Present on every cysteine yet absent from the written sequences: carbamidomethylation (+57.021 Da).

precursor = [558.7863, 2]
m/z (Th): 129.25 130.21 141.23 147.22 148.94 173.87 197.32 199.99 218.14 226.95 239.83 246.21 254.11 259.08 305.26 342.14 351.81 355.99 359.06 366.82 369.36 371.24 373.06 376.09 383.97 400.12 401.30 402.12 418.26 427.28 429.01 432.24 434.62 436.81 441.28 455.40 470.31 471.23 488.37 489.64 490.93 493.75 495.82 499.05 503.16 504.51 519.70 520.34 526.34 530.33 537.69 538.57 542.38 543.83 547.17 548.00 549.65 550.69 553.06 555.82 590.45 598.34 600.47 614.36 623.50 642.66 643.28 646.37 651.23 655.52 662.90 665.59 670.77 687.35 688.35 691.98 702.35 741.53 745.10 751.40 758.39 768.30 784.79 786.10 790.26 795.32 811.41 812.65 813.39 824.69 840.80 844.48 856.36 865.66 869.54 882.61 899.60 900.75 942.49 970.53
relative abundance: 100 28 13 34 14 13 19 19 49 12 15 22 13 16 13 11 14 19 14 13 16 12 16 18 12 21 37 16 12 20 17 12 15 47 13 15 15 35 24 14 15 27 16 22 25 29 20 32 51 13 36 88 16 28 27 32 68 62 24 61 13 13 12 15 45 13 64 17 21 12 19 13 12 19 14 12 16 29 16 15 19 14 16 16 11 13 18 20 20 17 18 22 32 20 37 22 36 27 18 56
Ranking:
1. [Carbamyl]-SDRPELASAK - 60%
Precursor neutral mass: 1115.558 Da
Peak identities:
y1-H2O	129.25
y1	147.22
y2 or a2	218.14
b2	246.21
y3	305.26
p-H2O++	549.65
b6	741.53
b8	899.60
b8 13C	900.75
b9	970.53

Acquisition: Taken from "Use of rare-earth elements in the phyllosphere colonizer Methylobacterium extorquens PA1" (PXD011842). Sampled organism(s): Methylorubrum extorquens PA1. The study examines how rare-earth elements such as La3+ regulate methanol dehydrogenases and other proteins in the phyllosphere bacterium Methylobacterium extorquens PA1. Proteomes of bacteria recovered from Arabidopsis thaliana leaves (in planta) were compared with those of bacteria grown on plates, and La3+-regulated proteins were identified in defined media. Sample conditions: strain: PA1; material: bacterial cells. The proteins were cleaved with trypsin. Which instrument and fragmentation? Orbitrap Fusion and HCD. Fragment tolerance: 0.5 m/z.